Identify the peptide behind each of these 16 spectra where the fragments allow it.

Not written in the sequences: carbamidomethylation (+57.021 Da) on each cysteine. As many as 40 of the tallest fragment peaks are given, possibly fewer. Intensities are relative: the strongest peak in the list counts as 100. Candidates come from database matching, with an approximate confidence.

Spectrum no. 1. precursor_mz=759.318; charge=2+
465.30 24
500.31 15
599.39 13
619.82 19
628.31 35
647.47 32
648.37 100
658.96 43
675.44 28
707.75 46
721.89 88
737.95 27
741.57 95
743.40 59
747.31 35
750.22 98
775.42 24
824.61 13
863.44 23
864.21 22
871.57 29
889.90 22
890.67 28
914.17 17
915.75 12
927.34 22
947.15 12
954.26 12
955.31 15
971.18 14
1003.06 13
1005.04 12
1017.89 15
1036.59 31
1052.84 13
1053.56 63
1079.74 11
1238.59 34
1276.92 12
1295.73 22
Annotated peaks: 465.30 y5, 628.31 y6, 743.40 y7, 871.57 y8, 500.31 b4, 647.47 b5, 775.42 b6, 890.67 b7, 1053.56 b8, 1238.59 b10, 1295.73 b11, 750.22 precursor-H2O^2
Proposed peptide: QQNEFQDYGQGFG
Confidence: almost certain
Organism: Staphylococcus aureus

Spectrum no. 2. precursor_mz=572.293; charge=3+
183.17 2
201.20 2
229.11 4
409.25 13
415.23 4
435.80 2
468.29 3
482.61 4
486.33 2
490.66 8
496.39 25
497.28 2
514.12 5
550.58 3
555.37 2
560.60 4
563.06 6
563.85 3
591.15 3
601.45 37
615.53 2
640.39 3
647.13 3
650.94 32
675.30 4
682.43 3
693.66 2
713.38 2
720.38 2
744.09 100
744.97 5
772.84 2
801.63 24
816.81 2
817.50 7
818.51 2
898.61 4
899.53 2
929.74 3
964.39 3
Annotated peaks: 817.50 y7, 409.25 y7^2, 964.39 y8, 482.61 y8^2, 601.45 y10^2, 650.94 y11^2, 744.09 y12^2, 801.63 y13^2, 229.11 b2, 415.23 b3, 514.12 b4, 898.61 b7, 563.06 b9^2, 490.66 y12-H2O^3 or y12-NH3^3, 496.39 y12^3 or b4-H2O, 818.51 y7 isotope, 899.53 b7 isotope
Proposed peptide: IDWVTK[Label:13C(6)15N(2)]FPEGEYSK[Label:13C(6)15N(2)]
Confidence: almost certain
Organism: Staphylococcus aureus

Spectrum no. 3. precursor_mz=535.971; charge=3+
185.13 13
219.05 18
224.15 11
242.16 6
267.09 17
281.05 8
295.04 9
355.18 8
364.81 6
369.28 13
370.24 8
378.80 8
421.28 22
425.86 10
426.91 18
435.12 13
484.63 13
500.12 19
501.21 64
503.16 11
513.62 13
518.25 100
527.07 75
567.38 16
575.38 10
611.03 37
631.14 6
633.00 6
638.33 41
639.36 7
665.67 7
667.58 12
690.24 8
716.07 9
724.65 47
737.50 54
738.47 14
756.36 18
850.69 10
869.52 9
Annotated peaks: 242.16 y2, 355.18 y3, 567.38 y5, 638.33 y6, 737.50 y7, 369.28 y7^2, 850.69 y8, 425.86 y8^2, 756.36 b6, 378.80 b6^2, 869.52 b7, 224.15 y2-H2O, 738.47 y7 isotope
Proposed peptide: MK[Label:13C(6)15N(2)]QFNVLVADPISK[Label:13C(6)15N(2)]
Confidence: highly likely
Organism: Staphylococcus aureus

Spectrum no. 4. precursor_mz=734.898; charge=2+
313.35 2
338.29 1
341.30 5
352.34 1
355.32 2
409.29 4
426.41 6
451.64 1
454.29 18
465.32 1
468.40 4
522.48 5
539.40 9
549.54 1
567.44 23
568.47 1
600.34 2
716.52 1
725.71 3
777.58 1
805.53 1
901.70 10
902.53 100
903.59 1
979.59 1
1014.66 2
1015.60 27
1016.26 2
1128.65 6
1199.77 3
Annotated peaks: 902.53 y7, 1015.60 y8, 1128.65 y9, 1199.77 y10, 600.34 y10^2, 341.30 b4, 454.29 b5, 567.44 b6, 313.35 a4, 426.41 a5, 539.40 a6, 568.47 b6 isotope, 903.59 y7 isotope
Proposed peptide: LGVAIIPCSEMLR[Label:13C(6)15N(4)]
Confidence: highly likely
Organism: Staphylococcus aureus

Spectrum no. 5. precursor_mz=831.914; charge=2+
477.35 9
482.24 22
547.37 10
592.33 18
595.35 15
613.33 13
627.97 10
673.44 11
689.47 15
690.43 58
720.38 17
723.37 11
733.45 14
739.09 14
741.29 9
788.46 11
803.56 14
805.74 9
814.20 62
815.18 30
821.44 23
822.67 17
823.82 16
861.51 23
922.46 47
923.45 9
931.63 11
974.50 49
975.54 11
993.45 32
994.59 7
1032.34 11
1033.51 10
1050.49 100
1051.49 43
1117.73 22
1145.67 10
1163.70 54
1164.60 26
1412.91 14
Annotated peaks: 477.35 y3, 592.33 y4, 720.38 y5, 821.44 y6, 922.46 y7, 993.45 y8, 1050.49 y9, 1163.70 y10, 739.09 y13^2, 803.56 y14^2, 613.33 b6, 1145.67 y10-H2O, 482.24 b5-H2O, 595.35 b6-H2O, 723.37 b8-H2O, 923.45 y7 isotope, 994.59 y8 isotope, 1051.49 y9 isotope, 1164.60 y10 isotope
Proposed peptide: GEISIIGATTQDEYR[Label:13C(6)15N(4)]
Confidence: almost certain
Organism: Staphylococcus aureus

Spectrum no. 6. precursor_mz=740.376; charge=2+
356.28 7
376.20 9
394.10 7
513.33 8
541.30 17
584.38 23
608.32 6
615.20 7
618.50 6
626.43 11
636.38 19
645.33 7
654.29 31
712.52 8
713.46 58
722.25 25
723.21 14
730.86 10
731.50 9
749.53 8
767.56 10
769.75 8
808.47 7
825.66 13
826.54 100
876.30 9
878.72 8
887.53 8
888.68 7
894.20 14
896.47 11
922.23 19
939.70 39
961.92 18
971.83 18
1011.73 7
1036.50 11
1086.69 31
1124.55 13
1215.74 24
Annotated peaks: 356.28 y3, 584.38 y5, 713.46 y6, 826.54 y7, 939.70 y8, 1086.69 y9, 1215.74 y10, 608.32 y10^2, 394.10 b3, 541.30 b4, 654.29 b5, 767.56 b6, 896.47 b7, 1011.73 b8, 1124.55 b9, 808.47 y7-H2O, 376.20 b3-H2O, 636.38 b5-H2O, 749.53 b6-H2O, 513.33 a4, 626.43 a5, 731.50 precursor-H2O^2
Proposed peptide: YTEFILEDLNSK[Label:13C(6)15N(2)]
Confidence: almost certain
Organism: Staphylococcus aureus

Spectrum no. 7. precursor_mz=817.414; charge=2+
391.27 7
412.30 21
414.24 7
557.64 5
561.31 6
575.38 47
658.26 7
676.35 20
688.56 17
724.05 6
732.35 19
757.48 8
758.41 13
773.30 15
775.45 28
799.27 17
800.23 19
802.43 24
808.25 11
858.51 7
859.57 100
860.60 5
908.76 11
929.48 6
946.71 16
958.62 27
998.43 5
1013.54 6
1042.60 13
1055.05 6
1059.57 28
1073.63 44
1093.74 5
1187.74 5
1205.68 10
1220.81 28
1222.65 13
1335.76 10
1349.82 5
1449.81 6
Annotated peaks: 412.30 y3, 575.38 y4, 688.56 y5, 802.43 y6, 859.57 y7, 958.62 y8, 1073.63 y9, 1220.81 y10, 1349.82 y11, 732.35 y12^2, 414.24 b4, 561.31 b5, 676.35 b6, 775.45 b7, 1059.57 b10, 1222.65 b11, 1335.76 b12, 1449.81 b13, 658.26 b6-H2O, 757.48 b7-H2O, 758.41 b7-NH3, 929.48 b9-NH3, 1042.60 b10-NH3, 1205.68 b11-NH3, 808.25 precursor-H2O^2, 860.60 y7 isotope
Proposed peptide: AVNEFDVGNLYLNR[Label:13C(6)15N(4)]
Confidence: almost certain
Organism: Staphylococcus aureus

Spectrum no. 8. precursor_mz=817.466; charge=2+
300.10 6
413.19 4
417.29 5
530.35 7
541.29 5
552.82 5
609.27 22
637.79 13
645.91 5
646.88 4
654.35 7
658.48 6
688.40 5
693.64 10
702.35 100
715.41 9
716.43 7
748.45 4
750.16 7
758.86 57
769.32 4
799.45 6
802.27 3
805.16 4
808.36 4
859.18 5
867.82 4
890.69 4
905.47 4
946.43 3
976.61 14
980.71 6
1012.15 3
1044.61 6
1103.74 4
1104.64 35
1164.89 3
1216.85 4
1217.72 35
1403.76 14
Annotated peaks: 417.29 y4, 530.35 y5, 658.48 y6, 980.71 y9, 541.29 b5, 654.35 b6, 769.32 b7, 905.47 b8, 976.61 b9, 1104.64 b10, 552.82 b10^2, 1217.72 b11, 609.27 b11^2, 1403.76 b13, 702.35 b13^2, 758.86 b14^2, 693.64 b13-H2O^2, 637.79 b12^2 or y12-H2O^2
Proposed peptide: DIIQALDK[Label:13C(6)15N(2)]AQIGEIV
Confidence: almost certain
Organism: Staphylococcus aureus

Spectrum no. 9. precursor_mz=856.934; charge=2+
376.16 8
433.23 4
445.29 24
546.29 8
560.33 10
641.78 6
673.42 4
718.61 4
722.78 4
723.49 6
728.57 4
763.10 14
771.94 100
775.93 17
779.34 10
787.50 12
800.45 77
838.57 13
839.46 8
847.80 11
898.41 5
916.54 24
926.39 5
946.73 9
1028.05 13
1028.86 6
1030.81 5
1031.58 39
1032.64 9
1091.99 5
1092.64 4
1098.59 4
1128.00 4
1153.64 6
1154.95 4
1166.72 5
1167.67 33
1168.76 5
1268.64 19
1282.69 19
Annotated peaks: 445.29 y3, 560.33 y4, 673.42 y5, 787.50 y6, 916.54 y7, 1031.58 y8, 1167.67 y9, 1282.69 y10, 641.78 y10^2, 723.49 y11^2, 771.94 y12^2, 800.45 y13^2, 546.29 b5, 926.39 b8, 1153.64 b10, 1268.64 b11, 763.10 y12-H2O^2, 779.34 b7-H2O, 847.80 precursor-H2O^2, 1032.64 y8 isotope, 1168.76 y9 isotope
Proposed peptide: IGPYDK[Label:13C(6)15N(2)]DENIDFLR[Label:13C(6)15N(4)]
Confidence: almost certain
Organism: Staphylococcus aureus

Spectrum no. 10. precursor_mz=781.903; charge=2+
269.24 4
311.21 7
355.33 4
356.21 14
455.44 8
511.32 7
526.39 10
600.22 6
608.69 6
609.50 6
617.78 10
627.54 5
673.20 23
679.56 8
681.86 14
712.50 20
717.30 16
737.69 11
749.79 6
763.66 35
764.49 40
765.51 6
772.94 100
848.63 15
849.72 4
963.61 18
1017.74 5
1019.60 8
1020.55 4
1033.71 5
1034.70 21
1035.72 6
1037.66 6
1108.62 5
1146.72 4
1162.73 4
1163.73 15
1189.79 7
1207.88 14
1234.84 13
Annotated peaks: 269.24 y2, 356.21 y3, 455.44 y4, 526.39 y5, 712.50 y7, 848.63 y8, 963.61 y9, 1034.70 y10, 1163.73 y11, 1234.84 y12, 617.78 y12^2, 681.86 y13^2, 717.30 y14^2, 600.22 b6, 1037.66 b10, 1108.62 b11, 1207.88 b12, 1017.74 y10-NH3, 1146.72 y11-NH3, 673.20 y13-H2O^2, 311.21 b3-H2O, 511.32 b5-H2O, 1019.60 b10-H2O, 1189.79 b12-H2O, 772.94 precursor-H2O^2, 849.72 y8 isotope, 1035.72 y10 isotope
Proposed peptide: EAQAEADK[Label:13C(6)15N(2)]SVAVSNK[Label:13C(6)15N(2)]
Confidence: almost certain
Organism: Staphylococcus aureus

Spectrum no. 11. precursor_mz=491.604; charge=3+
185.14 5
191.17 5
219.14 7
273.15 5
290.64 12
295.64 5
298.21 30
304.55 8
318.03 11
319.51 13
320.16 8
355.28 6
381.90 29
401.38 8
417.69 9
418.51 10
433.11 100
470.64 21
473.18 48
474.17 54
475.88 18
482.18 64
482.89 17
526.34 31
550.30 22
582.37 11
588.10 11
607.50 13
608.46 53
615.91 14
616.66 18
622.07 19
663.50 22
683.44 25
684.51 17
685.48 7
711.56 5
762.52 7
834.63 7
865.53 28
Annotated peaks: 185.14 y1, 526.34 y4, 320.16 y5^2, 865.53 y7, 433.11 y7^2, 608.46 b5, 834.63 b7, 417.69 b7^2, 474.17 b8^2
Proposed peptide: VR[Label:13C(6)15N(4)]QTIPELPDER[Label:13C(6)15N(4)]
Confidence: about even

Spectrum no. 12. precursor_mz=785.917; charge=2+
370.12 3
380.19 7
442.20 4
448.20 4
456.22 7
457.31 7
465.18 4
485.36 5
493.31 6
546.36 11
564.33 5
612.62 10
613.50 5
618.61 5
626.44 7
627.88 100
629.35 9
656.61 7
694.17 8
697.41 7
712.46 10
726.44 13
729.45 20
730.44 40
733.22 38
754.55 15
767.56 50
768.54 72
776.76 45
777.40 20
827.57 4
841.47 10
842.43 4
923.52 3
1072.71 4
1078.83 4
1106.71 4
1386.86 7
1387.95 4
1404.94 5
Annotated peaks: 730.44 y5, 1072.71 y8, 729.45 y11^2, 370.12 b3, 726.44 b6, 841.47 b7, 1106.71 b9, 1386.86 b11, 694.17 b11^2, 712.46 y5-H2O, 827.57 y6-H2O, 776.76 precursor-H2O^2, 842.43 b7 isotope, 1387.95 b11 isotope
Proposed peptide: LQQELNDK[Label:13C(6)15N(2)]ENR[Label:13C(6)15N(4)]R[Label:13C(6)15N(4)]
Confidence: almost certain

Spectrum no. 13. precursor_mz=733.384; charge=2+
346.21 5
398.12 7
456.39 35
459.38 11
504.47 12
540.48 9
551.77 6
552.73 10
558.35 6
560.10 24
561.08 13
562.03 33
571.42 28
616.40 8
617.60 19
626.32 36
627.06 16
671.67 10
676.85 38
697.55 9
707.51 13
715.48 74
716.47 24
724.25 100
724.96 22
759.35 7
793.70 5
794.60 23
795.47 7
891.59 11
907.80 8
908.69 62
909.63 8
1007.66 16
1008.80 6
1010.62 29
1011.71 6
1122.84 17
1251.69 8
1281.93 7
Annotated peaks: 456.39 y4, 571.42 y5, 707.51 y6, 794.60 y7, 398.12 y7^2, 908.69 y8, 1007.66 y9, 504.47 y9^2, 1122.84 y10, 562.03 y10^2, 1251.69 y11, 626.32 y11^2, 676.85 y12^2, 459.38 b4, 558.35 b5, 759.35 b7, 1010.62 b9, 1281.93 b12, 891.59 y8-NH3, 617.60 y11-H2O^2, 540.48 b5-H2O, 724.25 precursor-H2O^2, 795.47 y7 isotope, 909.63 y8 isotope, 1008.80 y9 isotope, 1011.71 b9 isotope
Proposed peptide: LTEDVNSK[Label:13C(6)15N(2)]DTAVR[Label:13C(6)15N(4)]
Confidence: about even
Could also be: ITEDVNSK[Label:13C(6)15N(2)]DTAVR[Label:13C(6)15N(4)] (about even)
I/L variants: identical fragment masses.

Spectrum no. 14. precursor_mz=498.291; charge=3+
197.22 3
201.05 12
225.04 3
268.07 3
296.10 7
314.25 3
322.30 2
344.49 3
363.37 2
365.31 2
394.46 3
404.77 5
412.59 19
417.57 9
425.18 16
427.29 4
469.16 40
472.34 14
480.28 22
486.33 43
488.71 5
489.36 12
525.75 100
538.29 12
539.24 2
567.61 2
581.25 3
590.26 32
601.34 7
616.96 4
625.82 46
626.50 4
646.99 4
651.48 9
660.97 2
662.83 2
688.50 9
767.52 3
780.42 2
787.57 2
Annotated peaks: 472.34 y4, 601.34 y5, 688.50 y6, 412.59 y7^2, 469.16 y8^2, 525.75 y9^2, 590.26 y10^2, 625.82 y11^2, 417.57 y11^3, 314.25 b3, 296.10 b3-H2O, 425.18 b4-H2O, 538.29 b5-H2O, 651.48 b6-H2O, 787.57 b7-H2O, 539.24 b5-H2O isotope
Proposed peptide: EIAEILK[Label:13C(6)15N(2)]SEGFIK[Label:13C(6)15N(2)]
Confidence: almost certain
Organism: Staphylococcus aureus

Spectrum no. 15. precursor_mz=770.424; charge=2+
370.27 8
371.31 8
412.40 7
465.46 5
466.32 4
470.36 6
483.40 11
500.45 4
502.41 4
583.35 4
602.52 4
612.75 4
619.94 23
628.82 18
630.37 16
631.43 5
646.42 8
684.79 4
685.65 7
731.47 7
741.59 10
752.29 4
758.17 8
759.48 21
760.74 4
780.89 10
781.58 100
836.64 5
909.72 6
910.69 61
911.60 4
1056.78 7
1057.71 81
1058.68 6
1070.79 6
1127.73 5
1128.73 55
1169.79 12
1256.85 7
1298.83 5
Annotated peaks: 371.31 y3, 470.36 y4, 583.35 y5, 781.58 y7, 910.69 y8, 1057.71 y9, 1128.73 y10, 1256.85 y11, 628.82 y11^2, 685.65 y12^2, 412.40 b4, 483.40 b5, 630.37 b6, 759.48 b7, 1070.79 b10, 1169.79 b11, 1298.83 b12, 619.94 y11-H2O^2, 465.46 b5-H2O, 741.59 b7-H2O, 602.52 a6, 731.47 a7, 631.43 b6 isotope, 911.60 y8 isotope, 1058.68 y9 isotope
Proposed peptide: LGIQAFEPTLVEGR[Label:13C(6)15N(4)]
Confidence: almost certain

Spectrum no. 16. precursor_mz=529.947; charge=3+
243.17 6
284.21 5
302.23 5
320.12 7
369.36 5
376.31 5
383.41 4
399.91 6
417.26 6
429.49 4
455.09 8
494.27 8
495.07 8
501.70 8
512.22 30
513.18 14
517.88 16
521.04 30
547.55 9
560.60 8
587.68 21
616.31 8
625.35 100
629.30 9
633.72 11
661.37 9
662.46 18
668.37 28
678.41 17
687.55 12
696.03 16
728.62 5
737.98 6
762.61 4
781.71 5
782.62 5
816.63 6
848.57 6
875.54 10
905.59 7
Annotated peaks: 369.36 y3, 399.91 y7^2, 687.55 y12^2, 737.98 y13^2, 661.37 b6, 547.55 y10-H2O^2, 678.41 y12-H2O^2, 494.27 b9-H2O^2, 302.23 a3
Proposed peptide: ITDFLAEQSDVIAR[Label:13C(6)15N(4)]
Confidence: about even

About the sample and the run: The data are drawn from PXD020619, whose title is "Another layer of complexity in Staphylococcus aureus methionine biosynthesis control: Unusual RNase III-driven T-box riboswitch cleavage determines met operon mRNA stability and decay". Sample origin: Staphylococcus aureus subsp. aureus str. Newman. The protease used was trypsin. Fragment m/z values are accurate only to about 0.5.